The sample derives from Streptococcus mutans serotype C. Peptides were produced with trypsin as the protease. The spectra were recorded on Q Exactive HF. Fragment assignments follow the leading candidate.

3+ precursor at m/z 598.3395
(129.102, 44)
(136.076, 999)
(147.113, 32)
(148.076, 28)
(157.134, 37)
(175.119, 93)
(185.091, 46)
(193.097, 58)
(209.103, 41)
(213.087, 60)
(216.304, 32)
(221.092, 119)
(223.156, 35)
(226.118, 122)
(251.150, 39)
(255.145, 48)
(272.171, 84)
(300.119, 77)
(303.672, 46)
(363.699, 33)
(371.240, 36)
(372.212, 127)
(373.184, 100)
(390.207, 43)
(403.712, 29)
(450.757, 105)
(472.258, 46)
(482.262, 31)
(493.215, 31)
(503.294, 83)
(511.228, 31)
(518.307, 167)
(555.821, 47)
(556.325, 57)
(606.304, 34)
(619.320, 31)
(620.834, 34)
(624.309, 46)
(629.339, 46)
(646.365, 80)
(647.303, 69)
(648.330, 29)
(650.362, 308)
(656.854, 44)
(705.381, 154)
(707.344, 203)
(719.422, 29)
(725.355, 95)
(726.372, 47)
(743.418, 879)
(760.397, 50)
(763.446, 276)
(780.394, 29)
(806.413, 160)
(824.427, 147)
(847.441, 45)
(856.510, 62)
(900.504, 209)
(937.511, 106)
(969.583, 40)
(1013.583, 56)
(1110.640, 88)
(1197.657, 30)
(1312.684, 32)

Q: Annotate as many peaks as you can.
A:
175.119	y1 +R
272.171	y2 +P
371.240	y3 +V
518.307	y4 +F
646.365	y5 +Q
743.418	y6 +P
372.212	y6^2+
856.510	y7 +I
969.583	y8 +L
209.103	b2 +AH
511.228	b5 +NST
624.309	b6 +L
725.355	b7 +T
824.427	b8 +V
937.511	b9 +L
255.145	y2-NH3
629.339	y5-NH3
363.699	y6-NH3^2+
493.215	b5-H2O
606.304	b6-H2O
707.344	b7-H2O
806.413	b8-H2O
403.712	b8-H2O^2+
226.118	internal-PQ
373.184	internal-PQF
472.258	internal-PQFV

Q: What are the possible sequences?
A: AHNSTLTVLIPQFVPR
Conf.: near certain
Likely interfering peptide: YGYPDSPLHIFINTR (3+, m/z 598.31): b2 221.092, y3 390.207, y4 503.294, y5 650.362, y6 763.446, y7 900.504, y8 1013.583, y9 1110.640